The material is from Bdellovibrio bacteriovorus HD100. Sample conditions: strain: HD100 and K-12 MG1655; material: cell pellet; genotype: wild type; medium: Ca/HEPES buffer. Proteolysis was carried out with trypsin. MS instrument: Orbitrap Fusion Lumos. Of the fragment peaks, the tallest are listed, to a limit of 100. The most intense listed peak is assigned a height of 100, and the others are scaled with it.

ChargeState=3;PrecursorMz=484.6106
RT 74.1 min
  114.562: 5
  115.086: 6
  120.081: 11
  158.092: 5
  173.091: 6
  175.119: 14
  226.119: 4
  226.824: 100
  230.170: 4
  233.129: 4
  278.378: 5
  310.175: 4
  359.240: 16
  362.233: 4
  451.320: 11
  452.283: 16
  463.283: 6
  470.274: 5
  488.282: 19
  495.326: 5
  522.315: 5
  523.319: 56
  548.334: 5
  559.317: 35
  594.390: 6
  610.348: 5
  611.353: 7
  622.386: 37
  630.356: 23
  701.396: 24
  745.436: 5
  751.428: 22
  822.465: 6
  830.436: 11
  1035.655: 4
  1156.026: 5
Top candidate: [TMTpro]-FAVEAAAEIAR (almost certain)
Chemical formula: C59[13C]7H107N15[15N]2O19
Bond coverage: 9 of 10
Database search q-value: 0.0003
Species: Bdellovibrio bacteriovorus
Neutral mass: 1450.810 Da
Order not fixed by the main ion series: I9-A10
Explained peaks: 523.319 b2, 622.386 b3, 559.317 y5, 701.396 y7, 630.356 y6, 751.428 b4, 488.282 y4, 452.283 b1, 359.240 y3, 175.119 y1, 830.436 y8, 120.081 F immonium, 594.390 a3, 822.465 b5, 495.326 a2, 470.274 y4-H2O, 158.092 y1-NH3